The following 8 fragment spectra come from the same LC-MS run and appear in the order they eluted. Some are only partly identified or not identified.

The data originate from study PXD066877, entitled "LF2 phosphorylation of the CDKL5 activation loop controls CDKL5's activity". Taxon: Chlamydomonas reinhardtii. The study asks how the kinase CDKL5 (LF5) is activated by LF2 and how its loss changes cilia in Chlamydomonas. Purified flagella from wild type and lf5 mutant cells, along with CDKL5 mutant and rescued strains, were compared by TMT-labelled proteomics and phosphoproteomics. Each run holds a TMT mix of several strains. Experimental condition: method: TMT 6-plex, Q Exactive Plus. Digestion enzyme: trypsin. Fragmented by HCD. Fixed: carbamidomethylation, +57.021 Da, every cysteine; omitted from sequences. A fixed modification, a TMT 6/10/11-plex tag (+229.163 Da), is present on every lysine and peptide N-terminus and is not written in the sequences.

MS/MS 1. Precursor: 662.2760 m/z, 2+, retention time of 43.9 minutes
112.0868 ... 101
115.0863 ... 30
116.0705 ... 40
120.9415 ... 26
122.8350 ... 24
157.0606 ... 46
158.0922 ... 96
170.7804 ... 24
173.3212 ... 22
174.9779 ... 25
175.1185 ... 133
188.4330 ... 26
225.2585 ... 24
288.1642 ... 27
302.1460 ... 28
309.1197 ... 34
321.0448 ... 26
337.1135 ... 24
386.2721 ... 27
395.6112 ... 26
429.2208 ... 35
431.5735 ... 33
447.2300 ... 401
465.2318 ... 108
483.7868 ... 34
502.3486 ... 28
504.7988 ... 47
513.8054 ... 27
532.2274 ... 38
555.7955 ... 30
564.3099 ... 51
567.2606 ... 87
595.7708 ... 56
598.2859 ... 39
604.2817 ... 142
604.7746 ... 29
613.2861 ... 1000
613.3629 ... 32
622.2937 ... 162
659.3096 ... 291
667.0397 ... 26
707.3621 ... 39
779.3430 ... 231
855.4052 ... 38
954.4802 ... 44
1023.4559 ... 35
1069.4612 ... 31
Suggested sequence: no reliable match

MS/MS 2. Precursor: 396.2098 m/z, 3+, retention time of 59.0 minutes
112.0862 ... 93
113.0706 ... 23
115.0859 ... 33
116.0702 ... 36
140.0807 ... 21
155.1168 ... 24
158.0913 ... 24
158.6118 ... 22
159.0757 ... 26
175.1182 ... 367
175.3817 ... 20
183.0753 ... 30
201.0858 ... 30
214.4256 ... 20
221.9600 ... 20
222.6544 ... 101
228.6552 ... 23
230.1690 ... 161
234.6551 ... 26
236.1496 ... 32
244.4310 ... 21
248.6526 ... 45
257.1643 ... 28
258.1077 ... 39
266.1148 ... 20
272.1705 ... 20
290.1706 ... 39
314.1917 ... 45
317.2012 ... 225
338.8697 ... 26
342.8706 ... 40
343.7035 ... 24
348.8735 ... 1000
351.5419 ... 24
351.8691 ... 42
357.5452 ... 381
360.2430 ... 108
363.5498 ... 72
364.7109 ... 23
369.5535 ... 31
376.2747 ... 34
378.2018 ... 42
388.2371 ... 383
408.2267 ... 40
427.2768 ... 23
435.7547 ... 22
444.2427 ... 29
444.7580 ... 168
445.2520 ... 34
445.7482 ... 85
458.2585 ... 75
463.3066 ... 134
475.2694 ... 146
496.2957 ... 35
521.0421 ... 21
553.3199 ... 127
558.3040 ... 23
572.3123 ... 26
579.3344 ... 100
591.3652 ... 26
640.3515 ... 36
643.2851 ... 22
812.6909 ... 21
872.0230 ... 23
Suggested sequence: unassigned

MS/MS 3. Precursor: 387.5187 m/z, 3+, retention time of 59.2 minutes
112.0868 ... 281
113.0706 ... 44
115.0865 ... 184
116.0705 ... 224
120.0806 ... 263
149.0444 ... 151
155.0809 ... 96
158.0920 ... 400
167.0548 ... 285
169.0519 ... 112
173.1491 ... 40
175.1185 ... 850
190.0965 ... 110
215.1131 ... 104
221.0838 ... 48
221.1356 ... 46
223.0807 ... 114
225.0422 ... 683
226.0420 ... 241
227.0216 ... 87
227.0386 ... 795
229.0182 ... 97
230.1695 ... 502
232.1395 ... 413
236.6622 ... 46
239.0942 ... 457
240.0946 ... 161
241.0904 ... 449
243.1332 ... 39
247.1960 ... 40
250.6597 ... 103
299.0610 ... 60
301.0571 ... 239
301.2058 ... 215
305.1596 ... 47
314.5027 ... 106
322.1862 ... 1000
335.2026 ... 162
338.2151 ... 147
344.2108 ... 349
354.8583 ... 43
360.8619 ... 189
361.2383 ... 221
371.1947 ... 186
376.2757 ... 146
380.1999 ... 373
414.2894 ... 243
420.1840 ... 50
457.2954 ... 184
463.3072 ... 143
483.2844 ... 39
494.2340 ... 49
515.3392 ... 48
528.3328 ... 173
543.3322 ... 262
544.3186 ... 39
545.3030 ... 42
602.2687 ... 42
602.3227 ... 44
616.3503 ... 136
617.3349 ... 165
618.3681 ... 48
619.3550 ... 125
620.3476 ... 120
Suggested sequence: NRS(+79.97)GDFR (0.75)
Labelled peaks:
mz,ion
322.1862,y2
175.1185,y1
230.1695,cleaved tag
158.0920,y1-17
344.2108,b1
112.0868,immonium R-17
120.0806,immonium F
371.1947,b5-98(2+)
250.6597,b2(2+)
420.1840,b5(2+)
494.2340,y4
221.0838,y5(3+)
305.1596,y2-17
354.8583,precursor-98(3+)
483.2844,b2-17

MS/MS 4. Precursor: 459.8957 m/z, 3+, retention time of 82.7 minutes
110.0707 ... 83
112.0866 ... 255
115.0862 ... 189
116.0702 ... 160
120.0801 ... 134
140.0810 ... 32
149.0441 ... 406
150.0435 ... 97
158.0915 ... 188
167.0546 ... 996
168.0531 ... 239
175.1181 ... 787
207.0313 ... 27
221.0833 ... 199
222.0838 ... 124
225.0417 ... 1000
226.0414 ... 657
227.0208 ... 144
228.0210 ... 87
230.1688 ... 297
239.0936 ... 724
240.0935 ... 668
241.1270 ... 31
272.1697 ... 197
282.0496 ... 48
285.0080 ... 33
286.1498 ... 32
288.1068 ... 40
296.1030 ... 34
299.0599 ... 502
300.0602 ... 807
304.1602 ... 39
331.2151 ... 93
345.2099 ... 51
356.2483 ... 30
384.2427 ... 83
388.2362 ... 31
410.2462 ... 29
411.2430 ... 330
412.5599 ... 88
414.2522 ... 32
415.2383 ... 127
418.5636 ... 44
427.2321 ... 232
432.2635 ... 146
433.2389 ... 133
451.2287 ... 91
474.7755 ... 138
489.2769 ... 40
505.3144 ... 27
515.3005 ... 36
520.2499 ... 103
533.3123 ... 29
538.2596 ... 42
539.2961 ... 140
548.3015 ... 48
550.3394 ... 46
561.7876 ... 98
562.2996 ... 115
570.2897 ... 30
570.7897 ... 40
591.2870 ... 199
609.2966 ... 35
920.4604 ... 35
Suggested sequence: TTTRAS(+79.97)FER (0.95)
Mods: phosphorylation on S6 | Error: +0.0 ppm | Share of listed intensity explained: 24% | Bonds covered: 7 of 8
Labelled peaks:
mz,ion
175.1181,y1
230.1688,cleaved tag
112.0866,immonium R-17
427.2321,precursor-98(3+)
591.2870,y5-98
158.0915,y1-17
432.2635,b2
120.0801,immonium F
415.2383,b6-98(2+)
520.2499,y4-98
331.2151,b1
451.2287,y3
345.2099,b4(2+)
304.1602,y2
515.3005,b3-18
286.1498,y2-18
414.2522,b2-18
533.3123,b3
505.3144,a3

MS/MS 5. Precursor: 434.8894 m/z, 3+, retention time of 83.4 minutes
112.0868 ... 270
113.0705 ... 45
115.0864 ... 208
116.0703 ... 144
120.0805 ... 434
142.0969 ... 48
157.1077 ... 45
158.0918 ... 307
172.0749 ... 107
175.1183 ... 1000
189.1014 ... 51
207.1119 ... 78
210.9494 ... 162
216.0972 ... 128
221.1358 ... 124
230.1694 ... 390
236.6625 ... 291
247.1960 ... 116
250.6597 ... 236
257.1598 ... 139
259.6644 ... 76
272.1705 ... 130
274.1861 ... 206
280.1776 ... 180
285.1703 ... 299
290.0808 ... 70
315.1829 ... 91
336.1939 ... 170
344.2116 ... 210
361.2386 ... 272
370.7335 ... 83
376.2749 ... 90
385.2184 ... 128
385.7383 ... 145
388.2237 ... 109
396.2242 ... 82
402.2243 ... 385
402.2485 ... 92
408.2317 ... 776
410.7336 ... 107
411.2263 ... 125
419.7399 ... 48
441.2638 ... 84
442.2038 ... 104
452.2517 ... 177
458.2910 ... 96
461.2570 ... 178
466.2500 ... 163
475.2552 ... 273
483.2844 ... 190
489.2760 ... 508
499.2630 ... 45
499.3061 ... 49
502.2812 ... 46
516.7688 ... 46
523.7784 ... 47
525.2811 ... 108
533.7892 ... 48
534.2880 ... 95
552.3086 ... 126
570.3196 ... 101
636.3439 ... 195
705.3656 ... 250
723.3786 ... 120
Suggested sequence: NRS(+79.97)FSQVR (0.98)
Mods: phosphorylation on S3 | Error: +1.5 ppm | Share of listed intensity explained: 50% | Bonds covered: 7 of 7 | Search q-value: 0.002
Labelled peaks:
mz,ion
175.1183,y1
489.2760,y4
120.0805,immonium F
230.1694,cleaved tag
402.2243,precursor-98(3+)
158.0918,y1-17
285.1703,b3-98(2+)
112.0868,immonium R-17
705.3656,y6-98
250.6597,b2(2+)
344.2116,b1
274.1861,y2
636.3439,y5
483.2844,b2-17
466.2500,b6-98(2+)
257.1598,y2-17
385.2184,y3-17
216.0972,int(SQ)
442.2038,b5-18(2+)
402.2485,y3
157.1077,y1-18

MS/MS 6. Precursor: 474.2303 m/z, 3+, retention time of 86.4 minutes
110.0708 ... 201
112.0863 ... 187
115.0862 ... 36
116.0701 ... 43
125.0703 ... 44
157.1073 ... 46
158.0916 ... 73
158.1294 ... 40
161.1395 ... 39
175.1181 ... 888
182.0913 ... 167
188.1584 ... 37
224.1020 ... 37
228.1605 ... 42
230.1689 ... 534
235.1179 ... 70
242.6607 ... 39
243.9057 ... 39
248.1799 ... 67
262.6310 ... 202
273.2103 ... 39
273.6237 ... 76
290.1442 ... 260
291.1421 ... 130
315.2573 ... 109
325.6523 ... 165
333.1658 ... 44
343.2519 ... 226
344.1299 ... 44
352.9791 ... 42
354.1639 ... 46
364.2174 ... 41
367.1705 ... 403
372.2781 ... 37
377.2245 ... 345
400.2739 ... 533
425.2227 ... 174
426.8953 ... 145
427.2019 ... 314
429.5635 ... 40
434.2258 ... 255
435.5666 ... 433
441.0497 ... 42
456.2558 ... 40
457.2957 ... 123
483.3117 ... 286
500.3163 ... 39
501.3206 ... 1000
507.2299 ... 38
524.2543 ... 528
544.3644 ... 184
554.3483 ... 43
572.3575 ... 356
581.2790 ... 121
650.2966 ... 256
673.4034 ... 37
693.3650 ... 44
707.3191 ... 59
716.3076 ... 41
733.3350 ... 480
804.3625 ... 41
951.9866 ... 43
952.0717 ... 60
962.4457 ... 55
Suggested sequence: LGTATS(+79.97)GPHDR (0.99)
Mods: phosphorylation on S6 | Error: -1.4 ppm | Share of listed intensity explained: 64% | Bonds covered: 10 of 10 | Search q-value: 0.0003
Labelled peaks:
mz,ion
501.3206,b3
175.1181,y1
230.1689,cleaved tag
400.2739,b2
524.2543,y4
572.3575,b4
427.2019,y3
483.3117,b3-18
290.1442,y2
650.2966,y6-98
343.2519,b1
262.6310,y4(2+)
110.0708,immonium H
112.0863,immonium R-17
544.3644,a4
325.6523,y6-98(2+)
291.1421,y5(2+)
581.2790,y5
315.2573,a1
158.0916,y1-17
235.1179,int(PH)
157.1073,y1-18
554.3483,b4-18
507.2299,y4-17
372.2781,a2
673.4034,b5

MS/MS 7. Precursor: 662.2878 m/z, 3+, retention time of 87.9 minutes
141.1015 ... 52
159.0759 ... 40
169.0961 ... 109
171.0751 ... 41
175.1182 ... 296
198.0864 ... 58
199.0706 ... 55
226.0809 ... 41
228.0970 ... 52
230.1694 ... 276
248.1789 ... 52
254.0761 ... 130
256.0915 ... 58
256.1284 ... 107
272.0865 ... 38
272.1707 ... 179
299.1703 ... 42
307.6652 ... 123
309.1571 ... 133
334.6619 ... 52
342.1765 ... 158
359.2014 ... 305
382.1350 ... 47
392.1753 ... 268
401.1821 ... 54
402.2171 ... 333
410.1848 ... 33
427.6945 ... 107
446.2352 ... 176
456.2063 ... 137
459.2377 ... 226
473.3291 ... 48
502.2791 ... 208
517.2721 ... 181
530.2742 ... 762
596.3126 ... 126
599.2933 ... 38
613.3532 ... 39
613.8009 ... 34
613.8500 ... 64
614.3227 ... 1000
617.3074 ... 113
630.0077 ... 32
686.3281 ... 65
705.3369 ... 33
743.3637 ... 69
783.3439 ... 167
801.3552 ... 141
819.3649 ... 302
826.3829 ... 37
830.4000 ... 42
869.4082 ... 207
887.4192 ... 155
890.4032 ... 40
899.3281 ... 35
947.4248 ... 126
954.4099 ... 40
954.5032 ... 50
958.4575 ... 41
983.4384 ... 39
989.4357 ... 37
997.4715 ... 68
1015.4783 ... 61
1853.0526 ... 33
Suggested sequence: GDGASS(+79.97)DAGAGSEPASPSR (0.85); alternatively GDGASSDAGAGS(+79.97)EPASPSR (0.10)
The peaks do not settle the modification site.
Mods: phosphorylation on S6 | Error: +2.1 ppm | Share of listed intensity explained: 67% | Bonds covered: 15 of 18 | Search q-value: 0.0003
Labelled peaks for the leading candidate:
mz,ion
614.3227,y6
530.2742,b4
402.2171,b2
359.2014,y3
175.1182,y1
230.1694,cleaved tag
459.2377,b3
502.2791,a4
869.4082,y9-18
517.2721,y5
446.2352,y4
342.1765,y3-17
887.4192,y9
801.3552,b7-98
596.3126,y6-18
307.6652,y6(2+)
617.3074,b5
169.0961,int(PA)
256.1284,int(PAS)
743.3637,y7
997.4715,y11-18
686.3281,b6-98
1015.4783,y11
141.1015,int(PA-28)
830.4000,y8
958.4575,y10
159.0759,int(AS)
599.2933,b5-18
899.3281,b7

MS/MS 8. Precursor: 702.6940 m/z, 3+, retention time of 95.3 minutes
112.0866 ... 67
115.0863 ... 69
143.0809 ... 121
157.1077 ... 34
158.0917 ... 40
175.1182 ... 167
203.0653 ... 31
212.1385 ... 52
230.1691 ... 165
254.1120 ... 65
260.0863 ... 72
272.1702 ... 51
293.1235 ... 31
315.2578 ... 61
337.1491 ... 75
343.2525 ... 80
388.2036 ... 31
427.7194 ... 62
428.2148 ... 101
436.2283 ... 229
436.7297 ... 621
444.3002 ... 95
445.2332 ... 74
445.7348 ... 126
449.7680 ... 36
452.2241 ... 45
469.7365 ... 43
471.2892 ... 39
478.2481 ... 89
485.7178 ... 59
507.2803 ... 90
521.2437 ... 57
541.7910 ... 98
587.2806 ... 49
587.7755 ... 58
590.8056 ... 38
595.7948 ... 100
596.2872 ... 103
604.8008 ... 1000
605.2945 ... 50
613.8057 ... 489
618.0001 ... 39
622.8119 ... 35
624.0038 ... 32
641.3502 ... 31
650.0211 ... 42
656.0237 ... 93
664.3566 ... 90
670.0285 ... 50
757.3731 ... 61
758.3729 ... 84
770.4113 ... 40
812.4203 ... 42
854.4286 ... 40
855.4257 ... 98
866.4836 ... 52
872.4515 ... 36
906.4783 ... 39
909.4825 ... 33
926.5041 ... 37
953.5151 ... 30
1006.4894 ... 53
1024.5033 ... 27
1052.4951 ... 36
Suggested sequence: LTPGSGRDS(+79.97)PTAASARPR (0.85)
Mods: phosphorylation on S9 | Error: +0.9 ppm | Share of listed intensity explained: 18% | Bonds covered: 7 of 17
Labelled peaks:
mz,ion
175.1182,y1
230.1691,cleaved tag
541.7910,b9-98(2+)
444.3002,b2
507.2803,b8(2+)
343.2525,b1
112.0866,immonium R-17
315.2578,a1
272.1702,y2
670.0285,precursor-98(3+)
158.0917,y1-17
926.5041,y9
449.7680,b7(2+)
157.1077,y1-18
909.4825,y9-17